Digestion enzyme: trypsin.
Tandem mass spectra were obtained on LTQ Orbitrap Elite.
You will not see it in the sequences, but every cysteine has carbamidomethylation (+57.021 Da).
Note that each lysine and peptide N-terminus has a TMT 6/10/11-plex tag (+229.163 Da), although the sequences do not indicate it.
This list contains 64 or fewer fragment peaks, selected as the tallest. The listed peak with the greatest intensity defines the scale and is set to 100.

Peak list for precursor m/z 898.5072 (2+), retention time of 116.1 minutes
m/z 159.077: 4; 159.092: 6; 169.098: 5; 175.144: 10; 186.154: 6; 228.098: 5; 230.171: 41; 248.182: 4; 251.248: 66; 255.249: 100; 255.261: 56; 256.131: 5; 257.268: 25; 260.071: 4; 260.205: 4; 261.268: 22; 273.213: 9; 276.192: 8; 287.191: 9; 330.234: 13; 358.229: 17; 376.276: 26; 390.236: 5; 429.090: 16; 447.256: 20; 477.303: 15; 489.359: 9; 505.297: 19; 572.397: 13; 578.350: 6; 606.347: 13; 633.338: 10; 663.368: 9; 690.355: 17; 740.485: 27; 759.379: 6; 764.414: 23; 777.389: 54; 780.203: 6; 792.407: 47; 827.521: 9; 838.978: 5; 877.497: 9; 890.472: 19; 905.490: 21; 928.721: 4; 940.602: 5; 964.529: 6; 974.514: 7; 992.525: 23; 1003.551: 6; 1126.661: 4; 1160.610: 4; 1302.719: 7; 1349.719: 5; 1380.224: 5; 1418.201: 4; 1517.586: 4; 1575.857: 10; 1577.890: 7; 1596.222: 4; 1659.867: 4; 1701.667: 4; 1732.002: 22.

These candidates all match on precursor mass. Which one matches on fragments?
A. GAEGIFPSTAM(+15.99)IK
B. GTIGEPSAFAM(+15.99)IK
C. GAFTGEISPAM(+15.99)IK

Result: C, GAFTGEISPAM(+15.99)IK. Match counts for b and y ions: 5 for A, 4 for B and 11 for C.

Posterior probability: 99%
Interpreted peaks: cleaved tag at 230.171, int(SPA) at 256.131, b(1)+ at 287.191, a(2)+ at 330.234, b(2)+ at 358.229, y(1)+ at 376.276, a(3)+ at 477.303, y(2)+ at 489.359, b(3)+ at 505.297, y(3)-CH4SO+ at 572.397, a(4)+ at 578.350, b(4)+ at 606.347, b(5)+ at 663.368, y(5)-CH4SO+ at 740.485, a(6)+ at 764.414, b(6)+ at 792.407, y(6)-CH4SO+ at 827.521, a(7)+ at 877.497, b(7)+ at 905.490, y(7)-CH4SO+ at 940.602, a(8)+ at 964.529, b(8)-H2O+ at 974.514, b(8)+ at 992.525, y(9)-CH4SO+ at 1126.661, b(10)+ at 1160.610